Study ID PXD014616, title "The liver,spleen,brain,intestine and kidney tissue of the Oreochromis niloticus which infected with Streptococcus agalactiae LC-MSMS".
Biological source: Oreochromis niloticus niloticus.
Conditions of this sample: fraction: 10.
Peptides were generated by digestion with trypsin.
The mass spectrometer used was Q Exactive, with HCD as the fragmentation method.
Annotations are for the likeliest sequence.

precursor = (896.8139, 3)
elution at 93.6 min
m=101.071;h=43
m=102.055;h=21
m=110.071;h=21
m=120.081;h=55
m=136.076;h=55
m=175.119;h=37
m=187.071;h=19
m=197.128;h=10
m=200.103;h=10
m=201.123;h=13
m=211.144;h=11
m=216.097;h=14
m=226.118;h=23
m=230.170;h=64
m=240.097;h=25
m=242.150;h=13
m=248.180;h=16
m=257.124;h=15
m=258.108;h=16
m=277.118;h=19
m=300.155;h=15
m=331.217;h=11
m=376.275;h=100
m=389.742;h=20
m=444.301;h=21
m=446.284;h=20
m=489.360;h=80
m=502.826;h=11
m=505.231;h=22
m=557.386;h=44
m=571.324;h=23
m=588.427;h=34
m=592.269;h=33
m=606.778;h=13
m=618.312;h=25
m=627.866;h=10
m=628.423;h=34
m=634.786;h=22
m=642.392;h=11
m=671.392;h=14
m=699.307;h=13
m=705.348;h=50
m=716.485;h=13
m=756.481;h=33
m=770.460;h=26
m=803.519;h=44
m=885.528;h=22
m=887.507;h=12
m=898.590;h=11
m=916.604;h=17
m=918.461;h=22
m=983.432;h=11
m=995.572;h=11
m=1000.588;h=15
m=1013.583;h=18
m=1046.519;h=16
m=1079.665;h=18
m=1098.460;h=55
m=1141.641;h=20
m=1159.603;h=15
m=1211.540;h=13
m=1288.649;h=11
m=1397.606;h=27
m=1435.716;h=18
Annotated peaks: 376.275: y(1) +K[+229.1629] | 489.360: y(2) +L | 588.427: y(3) +V | 716.485: y(4) +Q | 803.519: y(5) +S | 916.604: y(6) +L | 1079.665: y(7) +Y | 505.231: b(2) +[+229.1629]-C[+57.0215]D | 618.312: b(3) +I | 705.348: b(4) +S | 983.432: b(6) +YD | 1098.460: b(7) +D | 1211.540: b(8) +L | 1397.606: b(10) +GE | 898.590: y(6)-H2O | 300.155: internal LGE | 101.071: Q immonium | 102.055: E immonium | 136.076: Y immonium | 230.170: whole tag
Ranked matches:
1) [+229.1629]-C[+57.0215]DISYDDLGELVYLSQVLK[+229.1629]: 0.99
Modified residues: a TMT 6/10/11-plex tag on the N-terminus, carbamidomethylation on C1 and a TMT 6/10/11-plex tag on K19
Mass error: +2.4 ppm
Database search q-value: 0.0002
Precursor neutral mass: 2687.420 Da
Order not fixed by the main ion series: C1-D2, Y5-D6, G9-E10, L11-V12
Probably co-isolated: [+229.1629]-TIIAQEQQIFELQNVISSNER, 3+, precursor 897.15. Ions: 175.119: y(1) | 444.301: b(2) | 557.386: b(3) | 592.269: y(5) | 628.423: b(4) | 756.481: b(5) | 885.528: b(6) | 918.461: y(8) | 1013.583: b(7) | 1046.519: y(9) | 1141.641: b(8) | 1159.603: y(10) | 1288.649: y(11) | 1435.716: y(12)